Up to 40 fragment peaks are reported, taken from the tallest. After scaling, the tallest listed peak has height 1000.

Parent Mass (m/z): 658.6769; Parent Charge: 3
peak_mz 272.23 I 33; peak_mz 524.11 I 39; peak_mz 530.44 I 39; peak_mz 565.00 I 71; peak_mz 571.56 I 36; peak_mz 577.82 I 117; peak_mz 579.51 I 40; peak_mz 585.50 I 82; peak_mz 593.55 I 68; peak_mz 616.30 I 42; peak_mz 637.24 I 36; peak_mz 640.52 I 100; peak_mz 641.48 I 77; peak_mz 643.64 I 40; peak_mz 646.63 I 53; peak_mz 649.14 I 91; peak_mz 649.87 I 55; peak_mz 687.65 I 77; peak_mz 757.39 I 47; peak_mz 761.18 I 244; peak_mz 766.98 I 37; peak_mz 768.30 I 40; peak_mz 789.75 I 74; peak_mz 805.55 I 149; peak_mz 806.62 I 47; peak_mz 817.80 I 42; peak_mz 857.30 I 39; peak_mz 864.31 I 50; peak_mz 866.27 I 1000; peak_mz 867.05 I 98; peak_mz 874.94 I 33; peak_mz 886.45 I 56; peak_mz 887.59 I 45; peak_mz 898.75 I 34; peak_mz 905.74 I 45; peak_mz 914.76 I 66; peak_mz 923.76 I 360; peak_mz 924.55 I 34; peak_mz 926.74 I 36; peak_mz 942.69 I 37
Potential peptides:
- KDPIFGVQFHPESIMTK (very strong)
Modified residues: none
Monoisotopic mass: 1973.0081 Da
Error: +0.4 ppm
Intensity explained: 59%
Cleavages seen: 6 of 16
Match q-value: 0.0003
Neutral mass: 1973.009 Da
Identified fragments: y15³⁺ (577.82), y5 (579.51), b10²⁺ (585.50), b6-H2O (640.52), b7 (757.39), y13²⁺ (761.18), y7 (805.55), y7 M+1 (806.62), y15²⁺ (866.27), y16²⁺ (923.76)

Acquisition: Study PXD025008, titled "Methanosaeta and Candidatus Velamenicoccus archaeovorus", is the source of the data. Conditions of this sample: run type: fraction series; organism: Methanosaeta and Candidatus Velamenicoccus archaeovorus (enrichment culture); material: cells; medium: methanogenic medium with limonene as carbon source; fraction: gel slice 10. Enzyme: trypsin. These are CID spectra acquired on LTQ Orbitrap Velos. Fragment masses are of low resolution, good to about 0.5 m/z.